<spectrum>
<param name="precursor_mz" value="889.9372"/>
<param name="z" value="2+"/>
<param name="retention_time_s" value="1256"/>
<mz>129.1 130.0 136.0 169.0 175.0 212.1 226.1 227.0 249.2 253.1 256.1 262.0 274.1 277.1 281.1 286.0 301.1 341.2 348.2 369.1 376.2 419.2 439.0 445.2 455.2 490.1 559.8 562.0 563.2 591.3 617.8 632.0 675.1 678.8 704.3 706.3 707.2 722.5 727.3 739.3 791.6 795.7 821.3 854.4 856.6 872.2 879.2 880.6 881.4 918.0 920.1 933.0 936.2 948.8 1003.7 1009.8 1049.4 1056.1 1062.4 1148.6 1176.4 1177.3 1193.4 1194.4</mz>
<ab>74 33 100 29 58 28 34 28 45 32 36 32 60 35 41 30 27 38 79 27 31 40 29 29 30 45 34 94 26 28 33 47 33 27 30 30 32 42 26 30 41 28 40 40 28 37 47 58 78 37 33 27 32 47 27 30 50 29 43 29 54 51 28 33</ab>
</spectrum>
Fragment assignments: y5 (562.0) | b3 (348.2) | p-18^2 (880.6) | y1 (175.0) | y12 (1176.4) | a2 (249.2) | b4 (419.2) | b2 (277.1) | y6 (675.1)
Best match: YLAALADGGGQSIGTNDR
P(correct): 0.90
Monoisotopic mass: 1777.8595 Da; Error: +0.2 ppm; Explained intensity: 20%; Bond coverage: 7 of 17; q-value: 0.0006; Observed mass: 1777.860 Da

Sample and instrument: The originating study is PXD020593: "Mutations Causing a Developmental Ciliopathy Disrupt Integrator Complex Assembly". Organisms in this study: Drosophila melanogaster and Homo sapiens. Proteins were proteolysed with trypsin. Mass spectrometer: Orbitrap Fusion. MS2 resolution: low (0.5 m/z tolerance).